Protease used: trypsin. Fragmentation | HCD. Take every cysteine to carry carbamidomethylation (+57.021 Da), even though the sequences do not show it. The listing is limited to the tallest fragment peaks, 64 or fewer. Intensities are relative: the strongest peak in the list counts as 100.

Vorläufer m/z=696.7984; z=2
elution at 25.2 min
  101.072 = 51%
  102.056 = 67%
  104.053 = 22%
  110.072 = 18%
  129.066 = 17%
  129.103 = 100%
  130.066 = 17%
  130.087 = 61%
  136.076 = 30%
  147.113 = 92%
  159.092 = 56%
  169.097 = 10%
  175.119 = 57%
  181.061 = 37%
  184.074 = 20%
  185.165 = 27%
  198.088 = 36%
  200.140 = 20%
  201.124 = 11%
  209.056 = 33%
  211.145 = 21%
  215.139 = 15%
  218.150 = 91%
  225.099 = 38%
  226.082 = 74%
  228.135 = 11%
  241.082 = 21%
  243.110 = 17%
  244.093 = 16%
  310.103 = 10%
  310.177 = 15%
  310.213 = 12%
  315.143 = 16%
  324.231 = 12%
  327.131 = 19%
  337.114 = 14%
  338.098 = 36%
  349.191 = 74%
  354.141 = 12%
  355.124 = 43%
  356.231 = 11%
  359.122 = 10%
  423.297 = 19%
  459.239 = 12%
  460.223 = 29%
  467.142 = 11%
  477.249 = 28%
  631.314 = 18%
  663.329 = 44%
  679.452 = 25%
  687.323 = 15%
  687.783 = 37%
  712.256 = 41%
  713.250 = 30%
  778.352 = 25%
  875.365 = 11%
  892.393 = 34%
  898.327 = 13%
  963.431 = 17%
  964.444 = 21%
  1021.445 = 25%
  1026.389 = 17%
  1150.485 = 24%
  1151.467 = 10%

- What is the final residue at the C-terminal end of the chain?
  K = lysine.

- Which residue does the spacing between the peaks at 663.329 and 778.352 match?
  The residue matching the gap of 115.023 is aspartate (D), residue mass 115.027.

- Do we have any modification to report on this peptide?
  The answer is no.

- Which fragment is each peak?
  {"y1 +K": 147.11, "y2 +A": 218.15, "y3 +M": 349.19, "y4 +Q": 477.25, "y5 +W": 663.33, "y6 +D": 778.35, "y7 +N": 892.39, "y8 +E": 1021.45, "y9 +E": 1150.49, "b2 +QN": 243.11, "y1-H2O": 129.10, "y1-NH3": 130.09, "y2-H2O": 200.14, "y2-NH3": 201.12, "y4-H2O": 459.24, "y4-NH3": 460.22, "y7-NH3": 875.37, "b2-H2O": 225.10, "b2-NH3": 226.08, "b3-H2O": 354.14, "b3-NH3": 355.12, "b6-H2O": 712.26, "b7-H2O": 898.33, "b8-H2O": 1026.39, "a1": 101.07, "int(NE)": 244.09, "int(WQ)": 315.14, "int(END)": 359.12, "Imm-E": 102.06, "Imm-M": 104.05, "Imm-W": 159.09}

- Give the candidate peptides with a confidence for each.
  1. QNEENDWQMAK | secure

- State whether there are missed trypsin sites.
  None were missed.

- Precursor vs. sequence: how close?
  The calculated m/z equals 696.7961; accordingly, the error equals +3.4 ppm.